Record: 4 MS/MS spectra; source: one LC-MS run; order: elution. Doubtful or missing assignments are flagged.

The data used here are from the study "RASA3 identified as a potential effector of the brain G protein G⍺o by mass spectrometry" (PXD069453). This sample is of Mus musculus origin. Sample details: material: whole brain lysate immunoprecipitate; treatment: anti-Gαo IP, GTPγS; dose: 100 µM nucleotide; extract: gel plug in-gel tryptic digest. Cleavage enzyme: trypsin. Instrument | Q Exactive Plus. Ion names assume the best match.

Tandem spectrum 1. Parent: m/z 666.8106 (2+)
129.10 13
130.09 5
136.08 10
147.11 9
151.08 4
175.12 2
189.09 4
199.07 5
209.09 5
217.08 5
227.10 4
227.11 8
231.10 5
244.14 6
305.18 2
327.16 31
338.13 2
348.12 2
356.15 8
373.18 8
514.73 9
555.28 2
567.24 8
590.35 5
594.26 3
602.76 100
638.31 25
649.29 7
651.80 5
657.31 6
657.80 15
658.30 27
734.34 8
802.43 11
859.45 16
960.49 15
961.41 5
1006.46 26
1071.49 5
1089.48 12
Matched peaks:
ion	m/z
y1-18	129.10
y1-17	130.09
imm Y	136.08
y1	147.11
b2-17	227.11
b2	244.14
y3	305.18
b3	373.18
b8^2	514.73
precursor-18^2	657.80
precursor-17^2	658.30
y9	1089.48
Peptide: SREYQLNDSAK plus a sodium ion in place of a proton (+21.982 Da), site not determined (confidence 0.40)

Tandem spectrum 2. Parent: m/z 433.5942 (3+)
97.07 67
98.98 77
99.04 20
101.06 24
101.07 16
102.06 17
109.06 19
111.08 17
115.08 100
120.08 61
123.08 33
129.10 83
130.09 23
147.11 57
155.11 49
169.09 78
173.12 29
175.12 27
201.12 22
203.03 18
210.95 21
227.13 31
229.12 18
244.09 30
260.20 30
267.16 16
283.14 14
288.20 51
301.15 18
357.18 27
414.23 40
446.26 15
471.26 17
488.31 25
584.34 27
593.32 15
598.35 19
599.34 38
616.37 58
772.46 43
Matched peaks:
ion	m/z
imm Q	101.07
y1-18	129.10
y1-17	130.09
y1	147.11
y2	260.20
b3-18	283.14
b3	301.15
QN[+0.9840]L internal	357.18
b4	414.23
y4	488.31
b6	584.34
y5-17	599.34
y5	616.37
y7	772.46
Peptide: GKDLIGVQN[+0.9840]LLK (confidence 0.95)
Mods: deamidation on N9
Molecular formula: C58H103N15O18
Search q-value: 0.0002

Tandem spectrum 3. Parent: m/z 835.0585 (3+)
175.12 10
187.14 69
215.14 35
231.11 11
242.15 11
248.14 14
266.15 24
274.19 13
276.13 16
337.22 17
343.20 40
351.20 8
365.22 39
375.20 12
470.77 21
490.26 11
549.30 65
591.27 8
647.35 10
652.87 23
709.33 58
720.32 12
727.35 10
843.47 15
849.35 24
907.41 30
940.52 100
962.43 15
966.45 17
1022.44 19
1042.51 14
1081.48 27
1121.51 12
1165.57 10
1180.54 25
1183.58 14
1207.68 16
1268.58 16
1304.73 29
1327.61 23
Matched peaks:
ion	m/z
y1	175.12
y5	591.27
y6	720.32
y7	849.35
y15-18^2	907.41
y8	962.43
b8	1042.51
Peptide: [+42.0106]-KMQQNIQELEEQLEEEESAR (confidence 0.30)

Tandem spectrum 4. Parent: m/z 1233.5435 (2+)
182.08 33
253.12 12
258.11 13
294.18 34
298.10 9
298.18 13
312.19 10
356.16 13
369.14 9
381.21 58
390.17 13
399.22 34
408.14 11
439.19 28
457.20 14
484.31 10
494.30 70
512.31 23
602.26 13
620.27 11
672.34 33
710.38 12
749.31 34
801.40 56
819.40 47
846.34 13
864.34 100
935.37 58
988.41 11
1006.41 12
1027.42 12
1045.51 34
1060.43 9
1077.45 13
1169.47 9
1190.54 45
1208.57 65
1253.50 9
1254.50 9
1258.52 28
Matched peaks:
ion	m/z
y1	182.08
y2	253.12
DAA internal	258.11
PLT-18 internal	294.18
b3	298.18
PLT internal	312.19
PGSN internal	356.16
b4-18	381.21
PEY internal	390.17
b4	399.22
YED internal	408.14
PGSNT internal	457.20
a5	484.31
b5-18	494.30
b5	512.31
PGSNTY internal	620.27
b6	672.34
b7-18	801.40
b7	819.40
b9	1045.51
b10-18	1190.54
b10	1208.57
y12	1258.52
Peptide: SPLTIC[+57.0215]FPEYPGSNTYEDAAAY (confidence 0.90)
Mods: carbamidomethylation on C6
Molecular formula: C111H156N24O38S
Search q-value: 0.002